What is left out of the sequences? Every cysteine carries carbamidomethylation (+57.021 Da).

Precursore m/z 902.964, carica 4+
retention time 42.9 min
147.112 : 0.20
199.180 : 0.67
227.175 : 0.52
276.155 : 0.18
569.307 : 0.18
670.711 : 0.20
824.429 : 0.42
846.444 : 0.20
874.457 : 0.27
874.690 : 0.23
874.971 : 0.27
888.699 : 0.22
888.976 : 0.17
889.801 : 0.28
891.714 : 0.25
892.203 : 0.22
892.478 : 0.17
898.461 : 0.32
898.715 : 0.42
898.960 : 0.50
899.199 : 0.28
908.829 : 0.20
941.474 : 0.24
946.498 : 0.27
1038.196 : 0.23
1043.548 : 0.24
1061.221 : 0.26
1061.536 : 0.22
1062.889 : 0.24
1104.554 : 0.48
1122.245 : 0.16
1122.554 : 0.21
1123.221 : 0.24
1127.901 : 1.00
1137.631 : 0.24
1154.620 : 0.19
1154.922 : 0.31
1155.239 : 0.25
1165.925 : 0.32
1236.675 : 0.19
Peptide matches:
* LLAEALN(deam)QVTQRASRRSDSASSEPVGIYQGFEK, 30%
* LLAEALNQVTQRASRRSDSASSEPVGIYQGFEK at M+1, 20%
* LLAEALNQ(deam)VTQRASRRSDSASSEPVGIYQGFEK, 20%
* LLAEALNQVTQ(deam)RASRRSDSASSEPVGIYQGFEK, 20%
Protein's organism: Homo sapiens
Assignments, taking the likeliest candidate: 147.112 y1, 199.180 a2, 227.175 b2, 276.155 y2, 569.307 y10 2+, 874.690 y32 4+, 898.461 parent-H2O 4+, 898.715 parent-NH3 4+, 898.960 parent-NH3 4+ iso1, 941.474 y8, 1061.536 y29 3+, 1062.889 b30 3+, 1104.554 y30 3+, 1154.922 b32 3+, 1165.925 y32 3+

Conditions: Species of origin: Homo sapiens. The digesting enzyme was trypsin. Fragmentation | HCD.